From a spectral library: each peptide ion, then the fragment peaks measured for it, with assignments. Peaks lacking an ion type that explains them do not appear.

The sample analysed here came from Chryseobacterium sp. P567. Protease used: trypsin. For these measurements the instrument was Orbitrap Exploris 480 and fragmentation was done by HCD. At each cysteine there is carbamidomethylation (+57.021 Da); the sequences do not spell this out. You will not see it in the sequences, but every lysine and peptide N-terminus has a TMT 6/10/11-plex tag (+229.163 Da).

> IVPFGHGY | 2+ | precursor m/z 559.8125
110.071 999 imm(H)
120.081 22 imm(F)
136.076 21 imm(Y)
167.093 91 GH-CO internal
182.081 17 y1
195.088 92 GH internal
230.170 117 intact tag
239.103 16 y2
252.109 36 GHG internal
302.150 18 PFG internal
315.260 43 a1
343.254 180 b1
376.162 78 y3
414.328 50 a2
433.184 20 y4
440.766 51 b6++
442.323 454 b2
469.277 48 b7++
539.376 21 b3
550.809 44 parent-H2O++
658.449 69 a4
677.304 47 y6
686.444 146 b4
715.469 40 a5
743.465 487 b5
Certainty: confident, 99%

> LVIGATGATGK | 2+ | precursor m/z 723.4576
230.170 999 intact tag
315.259 287 a1
343.254 842 b1
376.276 216 y1
414.328 161 a2
433.297 200 y2
442.323 859 b2
527.412 59 a3
534.344 205 y3
555.406 391 b3
605.383 86 y4
612.428 222 b4
655.471 44 a5
662.405 281 y5
683.464 180 b5
714.454 123 parent-H2O++
763.450 285 y6
784.513 114 b6
834.487 151 y7
841.533 68 b7
873.499 39 y8-H2O
891.509 699 y8
912.572 118 b8
1004.593 530 y9
1013.618 72 b9
1070.641 41 b10
1103.662 385 y10
Certainty: confident, 99%

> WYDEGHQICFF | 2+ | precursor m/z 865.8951
110.071 999 imm(H)
120.081 156 imm(F)
133.043 87 imm(C(cam))
230.170 189 intact tag
313.155 63 y2
323.146 55 GHQ internal
324.130 32 EGH internal
388.255 42 a1
416.250 114 b1
452.188 53 EGHQ internal
473.185 32 y3
509.235 405 b6++
509.737 449 b6++ 13C
564.259 49 b7-H2O++
573.264 651 b7++
579.312 62 b2
629.808 88 b8++
694.340 428 b3
795.387 35 a4
823.381 176 b4
880.403 678 b5
989.470 156 a6
990.471 171 a6 13C
1017.462 295 b6
1018.465 322 b6 13C
1117.529 32 a7
1145.522 72 b7
Certainty: confident, 99%

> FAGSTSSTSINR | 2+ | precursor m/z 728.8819
112.087 67 imm(R-NH3)
158.092 103 y1-NH3
175.119 404 y1
230.170 999 intact tag
272.135 172 y2-NH3
349.244 204 a1
377.238 266 b1
448.275 118 b2
489.277 52 y4
592.332 57 b4
677.359 47 y6
693.375 98 b5
780.407 58 b6
867.439 92 b7
1009.489 112 y10
1037.509 71 b9-H2O
1055.520 49 b9
1080.529 161 y11
Certainty: confident, 99%

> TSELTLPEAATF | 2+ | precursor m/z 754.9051
120.081 999 imm(F)
166.086 294 y1
230.170 53 intact tag
267.134 52 y2
298.139 109 PEA internal
547.291 48 b3
660.376 62 b4
743.412 99 b5-H2O
761.423 218 b5
846.512 34 a6
856.496 79 b6-H2O
874.506 217 b6
Certainty: confident, 99%